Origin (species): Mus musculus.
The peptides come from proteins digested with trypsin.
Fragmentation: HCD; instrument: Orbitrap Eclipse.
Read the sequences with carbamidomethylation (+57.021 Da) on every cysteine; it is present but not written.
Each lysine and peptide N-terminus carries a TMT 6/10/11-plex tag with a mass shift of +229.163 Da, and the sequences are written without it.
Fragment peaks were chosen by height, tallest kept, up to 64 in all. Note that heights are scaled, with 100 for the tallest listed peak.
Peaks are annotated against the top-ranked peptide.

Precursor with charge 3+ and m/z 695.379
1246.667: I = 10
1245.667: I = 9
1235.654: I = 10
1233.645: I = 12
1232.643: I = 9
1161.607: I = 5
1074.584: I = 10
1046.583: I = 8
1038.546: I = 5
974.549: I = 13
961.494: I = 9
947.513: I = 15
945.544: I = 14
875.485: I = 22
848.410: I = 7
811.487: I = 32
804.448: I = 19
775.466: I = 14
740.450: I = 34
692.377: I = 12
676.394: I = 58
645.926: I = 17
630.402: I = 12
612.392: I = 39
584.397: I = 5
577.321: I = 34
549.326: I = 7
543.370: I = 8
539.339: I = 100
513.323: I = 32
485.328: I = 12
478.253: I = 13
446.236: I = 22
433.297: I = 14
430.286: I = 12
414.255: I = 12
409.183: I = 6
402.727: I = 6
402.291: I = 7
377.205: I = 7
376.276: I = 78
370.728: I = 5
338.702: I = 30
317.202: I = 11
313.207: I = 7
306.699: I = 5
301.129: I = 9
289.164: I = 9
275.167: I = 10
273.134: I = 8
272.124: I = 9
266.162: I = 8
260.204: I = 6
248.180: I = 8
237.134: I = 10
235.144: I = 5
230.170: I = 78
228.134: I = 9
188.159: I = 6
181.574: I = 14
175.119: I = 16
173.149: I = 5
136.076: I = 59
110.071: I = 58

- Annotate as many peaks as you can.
  376.276 = y1; 539.339 = y2; 338.702 = y3^2+; 775.466 = y4; 947.513 = y6; 1046.583 = y7; 377.205 = b1; 478.253 = b2; 577.321 = b3; 676.394 = b4; 804.448 = b5; 875.485 = b6; 1038.546 = b7; 414.255 = b2-CH4SO; 513.323 = b3-CH4SO; 612.392 = b4-CH4SO; 740.450 = b5-CH4SO; 811.487 = b6-CH4SO; 974.549 = b7-CH4SO; 1245.667 = b10-CH4SO; 549.326 = a3; 228.134 = internal-VQ; 237.134 = internal-VH; 272.124 = internal-VGD; 273.134 = internal-HY-CO; 301.129 = internal-HY; 409.183 = internal-GDVH; 110.071 = immonium H; 136.076 = immonium Y; 230.170 = tag ion; 1246.667 = b10-CH4SO iso1

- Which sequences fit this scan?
  M[Oxidation]TVVQAYVGDVHYK
How sure: 99%
Close rivals: -

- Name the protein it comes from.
  Plasma membrane calcium-transporting ATPase 2 (Atp2b2, Q9R0K7), residues 464 to 477.

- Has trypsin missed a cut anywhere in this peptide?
  There are none.